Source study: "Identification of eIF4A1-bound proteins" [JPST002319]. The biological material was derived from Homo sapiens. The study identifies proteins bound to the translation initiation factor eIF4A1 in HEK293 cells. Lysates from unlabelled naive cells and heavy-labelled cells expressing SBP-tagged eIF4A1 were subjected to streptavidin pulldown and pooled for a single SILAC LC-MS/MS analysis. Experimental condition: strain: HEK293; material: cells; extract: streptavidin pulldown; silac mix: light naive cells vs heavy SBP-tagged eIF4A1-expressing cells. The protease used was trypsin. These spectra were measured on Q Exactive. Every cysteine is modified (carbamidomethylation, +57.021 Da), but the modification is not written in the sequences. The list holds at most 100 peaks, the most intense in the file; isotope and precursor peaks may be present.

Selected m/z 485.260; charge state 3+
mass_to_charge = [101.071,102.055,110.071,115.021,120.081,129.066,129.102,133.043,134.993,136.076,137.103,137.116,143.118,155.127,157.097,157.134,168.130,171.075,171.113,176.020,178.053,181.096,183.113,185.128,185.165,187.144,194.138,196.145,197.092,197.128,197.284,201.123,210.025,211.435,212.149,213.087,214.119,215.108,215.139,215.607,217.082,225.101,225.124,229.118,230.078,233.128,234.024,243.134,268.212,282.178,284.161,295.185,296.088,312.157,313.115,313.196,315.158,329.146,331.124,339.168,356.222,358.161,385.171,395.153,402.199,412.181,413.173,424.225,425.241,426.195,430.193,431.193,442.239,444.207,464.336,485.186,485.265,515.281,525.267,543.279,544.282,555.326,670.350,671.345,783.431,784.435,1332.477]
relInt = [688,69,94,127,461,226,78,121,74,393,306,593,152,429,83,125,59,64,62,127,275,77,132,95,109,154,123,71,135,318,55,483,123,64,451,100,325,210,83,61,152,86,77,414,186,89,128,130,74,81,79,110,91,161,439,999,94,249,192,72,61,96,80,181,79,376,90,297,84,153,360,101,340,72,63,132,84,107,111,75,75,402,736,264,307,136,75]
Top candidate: VNDTIQIDLETGK(+8) [confident, 99%]
Molecular formula: C55[13C]6H104N14[15N]2O24; Theoretical neutral mass: 1452.7551 Da; Backbone bonds with an ion: 11 of 12; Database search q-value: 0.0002; Order not shown by the fragments: V1-N2
Assignments: 101.071 = imm Q | 102.055 = imm E | 137.116 = y1-H2O | 155.127 = y1 | 194.138 = y2-H2O | 197.092 = b2-NH3 | 212.149 = y2 | 214.119 = b2 | 295.185 = y3-H2O | 313.115 = internal NDT-H2O | 313.196 = y3 | 329.146 = b3 | 331.124 = internal NDT | 358.161 = internal DLE | 402.199 = a4 | 412.181 = b4-H2O | 424.225 = y4-H2O | 430.193 = b4 | 431.193 = b4 isotope | 442.239 = y4 | 444.207 = internal NDTI | 515.281 = a5 | 525.267 = b5-H2O | 543.279 = b5 | 555.326 = y5 | 670.350 = y6 | 783.431 = y7 | 784.435 = y7 isotope